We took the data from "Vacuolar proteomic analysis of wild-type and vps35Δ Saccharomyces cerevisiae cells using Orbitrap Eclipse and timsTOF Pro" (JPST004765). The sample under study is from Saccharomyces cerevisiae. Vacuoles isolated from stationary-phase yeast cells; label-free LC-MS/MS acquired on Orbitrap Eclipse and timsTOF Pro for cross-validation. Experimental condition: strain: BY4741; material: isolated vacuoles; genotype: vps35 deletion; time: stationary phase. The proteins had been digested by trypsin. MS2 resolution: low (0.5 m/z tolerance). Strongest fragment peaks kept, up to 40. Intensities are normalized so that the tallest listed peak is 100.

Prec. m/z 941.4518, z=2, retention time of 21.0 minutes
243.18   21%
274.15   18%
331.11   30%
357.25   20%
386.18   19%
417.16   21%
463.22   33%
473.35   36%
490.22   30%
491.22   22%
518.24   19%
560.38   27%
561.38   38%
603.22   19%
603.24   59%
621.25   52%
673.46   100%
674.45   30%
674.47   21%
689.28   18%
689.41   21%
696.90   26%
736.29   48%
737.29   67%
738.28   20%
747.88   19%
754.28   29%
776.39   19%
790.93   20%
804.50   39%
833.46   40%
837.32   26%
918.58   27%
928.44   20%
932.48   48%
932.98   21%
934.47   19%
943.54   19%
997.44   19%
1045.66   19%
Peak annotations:
  473.35 y4
  560.38 y5 +S
  673.46 y6 +L
  804.50 y7 +M
  1045.66 y9 +QL
  696.90 y12(2+) +MDT
  833.46 y15(2+) +SGE
  490.22 b5
  621.25 b6 +M
  736.29 b7 +D
  837.32 b8 +T
  243.18 y2-NH3
  603.24 b6-H2O
  932.48 p-H2O(2+)
  674.45 y6 isotope
Assignment: TDSGEMDTQLMLSNVIK [confident, 98%]
Mods: none
Calculated monoisotopic mass: 1880.8860 Da
Share of listed intensity explained: 50%
Bonds covered: 9 of 16
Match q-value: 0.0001
Precursor neutral mass: 1880.889 Da
Residues the ladder does not order: T1-D2, S3-E5, Q9-L10, N14-K17